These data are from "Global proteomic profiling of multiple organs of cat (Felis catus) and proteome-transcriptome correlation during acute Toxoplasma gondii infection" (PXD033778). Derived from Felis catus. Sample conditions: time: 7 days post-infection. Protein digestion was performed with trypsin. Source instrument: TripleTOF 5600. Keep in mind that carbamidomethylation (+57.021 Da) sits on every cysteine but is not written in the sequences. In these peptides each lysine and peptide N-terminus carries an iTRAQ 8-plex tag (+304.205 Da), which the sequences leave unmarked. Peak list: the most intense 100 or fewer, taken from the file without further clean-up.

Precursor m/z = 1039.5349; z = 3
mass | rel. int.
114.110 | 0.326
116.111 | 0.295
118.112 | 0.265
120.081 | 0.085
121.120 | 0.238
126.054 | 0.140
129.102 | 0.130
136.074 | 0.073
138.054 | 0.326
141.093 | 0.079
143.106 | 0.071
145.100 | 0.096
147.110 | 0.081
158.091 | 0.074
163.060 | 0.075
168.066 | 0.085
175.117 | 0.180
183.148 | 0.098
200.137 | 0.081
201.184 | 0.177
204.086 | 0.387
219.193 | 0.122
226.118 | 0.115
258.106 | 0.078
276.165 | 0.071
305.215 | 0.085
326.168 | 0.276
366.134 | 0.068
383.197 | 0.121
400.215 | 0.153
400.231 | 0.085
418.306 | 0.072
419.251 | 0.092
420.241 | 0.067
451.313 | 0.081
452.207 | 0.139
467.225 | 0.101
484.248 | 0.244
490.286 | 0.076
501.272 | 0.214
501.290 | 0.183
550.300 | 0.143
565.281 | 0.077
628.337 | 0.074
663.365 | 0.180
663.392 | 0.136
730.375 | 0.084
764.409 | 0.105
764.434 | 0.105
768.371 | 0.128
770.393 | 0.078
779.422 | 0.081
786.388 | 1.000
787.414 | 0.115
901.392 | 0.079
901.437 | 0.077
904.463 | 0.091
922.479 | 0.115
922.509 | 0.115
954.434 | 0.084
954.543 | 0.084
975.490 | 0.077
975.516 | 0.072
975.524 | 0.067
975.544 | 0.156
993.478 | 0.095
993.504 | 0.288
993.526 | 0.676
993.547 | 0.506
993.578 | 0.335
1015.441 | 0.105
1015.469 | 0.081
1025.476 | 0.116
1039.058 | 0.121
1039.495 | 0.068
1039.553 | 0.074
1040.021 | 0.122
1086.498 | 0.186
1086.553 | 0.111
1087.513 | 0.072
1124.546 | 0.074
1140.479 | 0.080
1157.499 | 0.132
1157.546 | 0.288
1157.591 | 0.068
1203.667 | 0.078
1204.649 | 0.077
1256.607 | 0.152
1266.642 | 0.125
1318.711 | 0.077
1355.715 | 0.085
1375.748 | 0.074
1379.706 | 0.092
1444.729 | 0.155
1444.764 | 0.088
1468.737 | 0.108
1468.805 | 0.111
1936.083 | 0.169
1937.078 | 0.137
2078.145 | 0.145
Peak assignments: 175.117 is y(1) +R; 276.165 is y(2) +T; 501.272 is y(4) +PQ; 786.388 is y(7) +GPM; 901.437 is y(8) +D; 1015.469 is y(9) +N; 1086.498 is y(10) +A; 1157.546 is y(11) +A; 1256.607 is y(12) +V; 1468.737 is y(14) +LV; 419.251 is b(1) +N; 550.300 is b(2) +M; 663.392 is b(3) +I; 764.434 is b(4) +T; 922.509 is b(6) +GT; 993.526 is b(7) +A; 1203.667 is b(9) +PL; 1318.711 is b(10) +D; 158.091 is y(1)-17; 484.248 is y(4)-17; 768.371 is y(7)-18; 975.524 is b(7)-18; 326.168 is int. PLD; 305.215 is cleaved tag; 114.110 is reporter; 116.111 is reporter; 118.112 is reporter; 121.120 is reporter
Peptide call: NMITGTAPLDGCILVVAANDGPMPQTR 0.99
Calculated mass: 3115.5771 Da | Share of listed intensity explained: 40% | Bond coverage: 18 of 26 | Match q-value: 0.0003 | Protein: Elongation factor Tu (TUFM, A0ABI7Z494) | Taxon: Felis catus | Neutral mass: 3115.583 Da | Residues whose order the peaks leave open: G5-T6, P8-L9, G11-I13, L14-V15, G21-M23, P24-Q25